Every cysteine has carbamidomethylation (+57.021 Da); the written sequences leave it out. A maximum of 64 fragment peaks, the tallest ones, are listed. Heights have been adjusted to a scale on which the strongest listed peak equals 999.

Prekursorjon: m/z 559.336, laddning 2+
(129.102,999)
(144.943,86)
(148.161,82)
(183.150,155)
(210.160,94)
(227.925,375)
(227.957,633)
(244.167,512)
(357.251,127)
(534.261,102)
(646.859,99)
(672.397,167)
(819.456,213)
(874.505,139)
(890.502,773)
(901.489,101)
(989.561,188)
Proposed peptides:
  KVAFVSELPK (secure)
Chemical formula: C53H88N12O14 | Theoretical neutral mass: 1116.6543 Da
Marked peaks: 244.167 y2; 357.251 y3; 672.397 y6; 819.456 y7; 890.502 y8; 989.561 y9; 874.505 b8; 129.102 y1-H2O; 210.160 b2-H2O

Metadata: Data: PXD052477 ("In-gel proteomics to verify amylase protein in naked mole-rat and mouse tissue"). Species listed for the study: Mus musculus and Heterocephalus glaber. Sample details: extract: in-gel tryptic digest. Peptides were generated by digestion with trypsin. Instrument used: Orbitrap Exploris 480. Fragmentation used: HCD.